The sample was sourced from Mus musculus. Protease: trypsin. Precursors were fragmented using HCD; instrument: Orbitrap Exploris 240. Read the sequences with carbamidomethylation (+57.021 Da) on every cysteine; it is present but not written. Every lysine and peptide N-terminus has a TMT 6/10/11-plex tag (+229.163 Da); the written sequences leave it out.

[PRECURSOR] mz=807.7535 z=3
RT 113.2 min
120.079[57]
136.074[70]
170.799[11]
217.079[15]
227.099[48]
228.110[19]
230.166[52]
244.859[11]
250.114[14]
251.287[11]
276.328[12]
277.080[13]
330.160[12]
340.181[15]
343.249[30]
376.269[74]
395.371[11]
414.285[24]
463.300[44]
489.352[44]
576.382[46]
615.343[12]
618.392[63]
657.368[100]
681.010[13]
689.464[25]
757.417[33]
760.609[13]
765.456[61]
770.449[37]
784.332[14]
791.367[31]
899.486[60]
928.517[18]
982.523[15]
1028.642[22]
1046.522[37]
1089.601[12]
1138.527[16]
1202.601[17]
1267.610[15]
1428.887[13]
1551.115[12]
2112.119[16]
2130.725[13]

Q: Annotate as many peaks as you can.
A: 120.079 -> imm(F) | 136.074 -> imm(Y) | 230.166 -> intact tag | 277.080 -> internal-EM[Oxidation] | 343.249 -> b1 | 376.269 -> y1 | 414.285 -> b2 | 489.352 -> y2 | 618.392 -> y3 | 657.368 -> b4 | 765.456 -> y4 | 770.449 -> b5 | 899.486 -> b6 | 928.517 -> y5 | 982.523 -> b7-64 | 1046.522 -> b7 | 1202.601 -> b9-64

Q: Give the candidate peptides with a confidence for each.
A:
1. IAQDLEM[Oxidation]YGINYFEIK: 0.99

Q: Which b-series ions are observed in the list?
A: b1, b2, b4, b5, b6 and b7.

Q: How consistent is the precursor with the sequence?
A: From the calculated m/z, 807.7641, an error of -13.1 ppm follows.

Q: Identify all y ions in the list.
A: y1, y2, y3, y4 and y5.